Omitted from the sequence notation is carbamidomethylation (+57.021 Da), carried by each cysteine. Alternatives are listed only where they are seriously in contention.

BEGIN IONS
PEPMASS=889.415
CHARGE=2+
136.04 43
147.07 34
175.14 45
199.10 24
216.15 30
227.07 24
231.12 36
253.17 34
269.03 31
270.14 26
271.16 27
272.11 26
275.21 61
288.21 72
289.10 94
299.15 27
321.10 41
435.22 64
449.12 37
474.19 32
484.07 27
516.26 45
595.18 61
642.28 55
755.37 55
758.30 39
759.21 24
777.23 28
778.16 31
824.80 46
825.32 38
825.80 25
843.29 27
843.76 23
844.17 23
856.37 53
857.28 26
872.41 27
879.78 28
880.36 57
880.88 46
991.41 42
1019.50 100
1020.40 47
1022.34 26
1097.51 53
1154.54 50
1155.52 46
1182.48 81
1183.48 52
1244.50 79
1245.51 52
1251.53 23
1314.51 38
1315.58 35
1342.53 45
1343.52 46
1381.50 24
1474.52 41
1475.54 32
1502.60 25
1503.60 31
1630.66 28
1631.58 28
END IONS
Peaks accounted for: no assignments
Suggested sequence: unknown
Neutral mass: 1776.815 Da

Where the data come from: In terms of species, the sample is from Homo sapiens. Conditions of this sample: material: cervical cytology cells (ThinPrep liquid-based sample); method: Orbitrap Fusion Lumos, DDA. enzyme=trypsin. Fragment tolerance: 0.5 m/z.